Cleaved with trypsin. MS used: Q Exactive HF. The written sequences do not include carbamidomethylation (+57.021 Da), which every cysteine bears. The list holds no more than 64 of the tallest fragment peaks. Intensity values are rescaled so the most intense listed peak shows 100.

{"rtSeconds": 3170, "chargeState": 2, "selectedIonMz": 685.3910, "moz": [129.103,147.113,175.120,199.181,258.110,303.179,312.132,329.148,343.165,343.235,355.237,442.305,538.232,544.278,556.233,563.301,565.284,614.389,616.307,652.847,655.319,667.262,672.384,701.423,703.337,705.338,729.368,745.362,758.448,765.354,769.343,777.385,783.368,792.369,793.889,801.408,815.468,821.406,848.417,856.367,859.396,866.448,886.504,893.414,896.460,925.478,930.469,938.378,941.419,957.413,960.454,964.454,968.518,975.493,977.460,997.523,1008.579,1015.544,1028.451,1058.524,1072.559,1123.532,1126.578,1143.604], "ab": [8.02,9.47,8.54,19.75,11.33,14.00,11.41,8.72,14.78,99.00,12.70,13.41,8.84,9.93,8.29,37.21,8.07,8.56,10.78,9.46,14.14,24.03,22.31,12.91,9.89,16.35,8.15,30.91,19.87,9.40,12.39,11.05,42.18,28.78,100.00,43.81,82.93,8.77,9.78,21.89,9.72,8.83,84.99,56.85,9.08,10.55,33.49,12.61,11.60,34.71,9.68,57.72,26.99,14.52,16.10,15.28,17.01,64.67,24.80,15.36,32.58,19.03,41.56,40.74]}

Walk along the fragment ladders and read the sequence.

The precursor ion at m/z 685.3910 carries charge 2+, so its neutral mass is 1368.767 Da.

Take water plus a proton (19.018) as the start and read the y series from the C-terminus:
y1 147.113: +128.095 = K
y3 343.235: +196.122 = perhaps P + V (order unknown)
y4 442.305: +99.070 = V
y6 614.389: +172.084 = perhaps A + T (order unknown)
y7 701.423: +87.034 = S
y8 758.448: +57.025 = G
y9 815.468: +57.020 = G
y10 886.504: +71.036 = A
y11 1015.544: +129.040 = E
y12 1143.604: +128.060 = Q
Whole peptide (MH+) minus the last y ion: 226.17 = a mass that would fit L/I + L/I

So far the sequence reads <226.17>QEAGGS<172.084>V<196.122>K, with masses in place of the unread parts.

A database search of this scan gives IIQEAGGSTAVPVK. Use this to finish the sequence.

226.17 Da is II, whose residues add up to 226.168.
172.084 Da is TA, whose residues add up to 172.085.
196.122 Da is PV, whose residues add up to 196.121.
Peptide mass: 1368.761 Da (calculated).

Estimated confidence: 0.99
Matched peaks:
  129.103 y1-H2O
  147.113 y1
  199.181 a2
  258.110 int. EAG
  329.148 int. QEA
  343.235 y3
  355.237 b3
  442.305 y4
  563.301 y12-H2O 2+
  614.389 y6
  701.423 y7
  758.448 y8
  815.468 y9
  886.504 y10
  997.523 y11-H2O
  1015.544 y11
  1126.578 y12-NH3
  1143.604 y12